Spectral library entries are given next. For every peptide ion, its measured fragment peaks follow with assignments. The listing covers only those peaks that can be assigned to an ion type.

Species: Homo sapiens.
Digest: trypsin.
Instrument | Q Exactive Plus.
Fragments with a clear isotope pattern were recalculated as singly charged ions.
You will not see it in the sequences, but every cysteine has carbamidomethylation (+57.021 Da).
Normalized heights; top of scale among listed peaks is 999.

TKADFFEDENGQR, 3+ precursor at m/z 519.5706
102.055, 278 (E immonium)
120.081, 999 (F immonium)
175.119, 136 (y1)
230.150, 81 (b2)
334.141, 54 (int(ADF))
360.199, 274 (y3)
416.214, 79 (b4)
457.217, 71 (y4-NH3)
474.242, 509 (y4)
563.283, 372 (b5)
586.263, 65 (y5-NH3)
603.284, 242 (y5)
701.288, 108 (y6-NH3)
710.350, 253 (b6)
718.310, 548 (y6)
829.345, 96 (y7-H2O)
830.326, 94 (y7-NH3)
839.388, 60 (b7)
847.353, 228 (y7)
954.417, 91 (b8)
P(correct): 99%

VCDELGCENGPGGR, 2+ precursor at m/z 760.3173
133.043, 24 (C(cam) immonium)
175.118, 38 (y1)
232.110, 70 (a2)
232.140, 23 (y2)
245.076, 24 (int(DE))
260.106, 243 (b2)
276.064, 101 (int(CD))
358.161, 36 (int(DEL))
375.134, 168 (b3)
386.212, 46 (y4)
405.105, 141 (int(CDE))
443.234, 144 (y5)
504.174, 139 (b4)
518.190, 95 (int(CDEL))
540.250, 16 (y6-NH3)
557.279, 79 (y6)
617.257, 27 (b5)
686.317, 82 (y7)
702.267, 26 (y13-NH3++)
751.316, 32 (precursor-H2O++)
751.807, 113 (precursor-NH3++)
846.346, 127 (y8)
886.351, 17 (y9-NH3)
903.372, 999 (y9)
1016.460, 239 (y10)
1145.490, 135 (y11)
1260.524, 493 (y12)
P(correct): 99%

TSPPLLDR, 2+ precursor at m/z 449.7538
161.092, 76 (a2)
175.119, 46 (y1)
185.091, 10 (int(SP))
189.087, 52 (b2)
383.191, 23 (b4)
403.228, 14 (y3)
516.308, 24 (y4)
536.308, 13 (int(PPLLD))
613.366, 376 (y5)
710.418, 999 (y6)
P(correct): 99%